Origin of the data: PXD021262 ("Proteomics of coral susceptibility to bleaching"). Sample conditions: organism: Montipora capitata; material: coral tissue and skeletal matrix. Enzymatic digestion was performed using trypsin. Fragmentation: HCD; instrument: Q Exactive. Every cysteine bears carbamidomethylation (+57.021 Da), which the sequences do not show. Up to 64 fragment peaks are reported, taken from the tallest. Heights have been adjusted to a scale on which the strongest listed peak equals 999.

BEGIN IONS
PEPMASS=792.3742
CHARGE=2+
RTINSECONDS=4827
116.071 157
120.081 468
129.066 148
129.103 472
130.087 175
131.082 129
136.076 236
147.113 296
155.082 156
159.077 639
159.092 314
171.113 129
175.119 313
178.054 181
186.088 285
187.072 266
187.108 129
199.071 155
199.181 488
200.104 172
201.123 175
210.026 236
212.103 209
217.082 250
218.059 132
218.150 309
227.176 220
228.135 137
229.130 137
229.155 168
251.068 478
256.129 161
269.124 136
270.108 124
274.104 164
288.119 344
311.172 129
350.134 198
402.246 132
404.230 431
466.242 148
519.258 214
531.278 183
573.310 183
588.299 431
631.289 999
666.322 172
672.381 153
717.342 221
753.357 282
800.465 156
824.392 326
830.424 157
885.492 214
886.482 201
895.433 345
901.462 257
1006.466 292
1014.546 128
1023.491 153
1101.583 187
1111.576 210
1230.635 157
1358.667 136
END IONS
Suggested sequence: TGESSVQAASFDWAK
P(correct): 0.99
Modified residues: none
Theoretical neutral mass: 1582.7264 Da
Cleavages seen: 11 of 14
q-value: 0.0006
Specificity: one end was not made by the enzyme
Peak labels:
F immonium: 120.08
y1-H2O: 129.10
y1-NH3: 130.09
a2: 131.08
y1: 147.11
b2: 159.08
W immonium: 159.09
y2-NH3: 201.12
y2: 218.15
b3-H2O: 270.11
int GES: 274.10
b3: 288.12
int SFD: 350.13
y3: 404.23
y4: 519.26
y5: 666.32
y6: 753.36
y7: 824.39
y8: 895.43
y9-NH3: 1006.47
y9: 1023.49